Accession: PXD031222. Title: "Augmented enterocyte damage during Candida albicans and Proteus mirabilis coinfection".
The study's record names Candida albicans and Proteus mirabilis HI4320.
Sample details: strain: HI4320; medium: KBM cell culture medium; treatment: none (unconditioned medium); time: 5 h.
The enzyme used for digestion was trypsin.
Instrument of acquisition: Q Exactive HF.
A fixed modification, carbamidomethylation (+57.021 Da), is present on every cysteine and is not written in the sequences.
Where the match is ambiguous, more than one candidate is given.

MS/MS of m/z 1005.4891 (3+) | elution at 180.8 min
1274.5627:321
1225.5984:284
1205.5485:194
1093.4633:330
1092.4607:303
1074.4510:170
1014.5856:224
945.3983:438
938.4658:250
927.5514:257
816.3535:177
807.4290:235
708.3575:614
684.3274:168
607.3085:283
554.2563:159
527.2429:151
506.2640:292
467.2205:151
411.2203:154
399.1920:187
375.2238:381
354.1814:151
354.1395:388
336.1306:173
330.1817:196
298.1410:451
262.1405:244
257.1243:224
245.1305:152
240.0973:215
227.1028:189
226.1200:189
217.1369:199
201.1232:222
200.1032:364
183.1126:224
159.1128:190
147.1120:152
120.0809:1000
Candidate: ESHLSFDEFLSVAAQQSSLMVTTMLDK, firm
Modifications: none
Elemental formula: C131H208N32O45S2
Calculated mass: 3013.4413 Da
Precursor error: +1.4 ppm
Protein match: 5'-methylthioadenosine/S-adenosylhomocysteine nucleosidase (mtnN, B4EUF0)
Residues: 202-228
Organism: Proteus mirabilis
Observed mass: 3013.445 Da
Labelled peaks:
120.0809 → immonium F
147.1120 → y1
183.1126 → internal-LS-H2O
200.1032 → internal-AQ
201.1232 → internal-LS
217.1369 → internal-LM-CO
245.1305 → internal-LM
257.1243 → internal-QQ
262.1405 → y2
336.1306 → b3-H2O
354.1395 → b3
375.2238 → y3
467.2205 → b4
506.2640 → y4
554.2563 → b5
607.3085 → y5
708.3575 → y6
807.4290 → y7
816.3535 → b7
938.4658 → y8
945.3983 → b8
1074.4510 → b9-H2O
1092.4607 → b9
1093.4633 → b9 isotope
1205.5485 → b10
1225.5984 → y11
1274.5627 → b11-H2O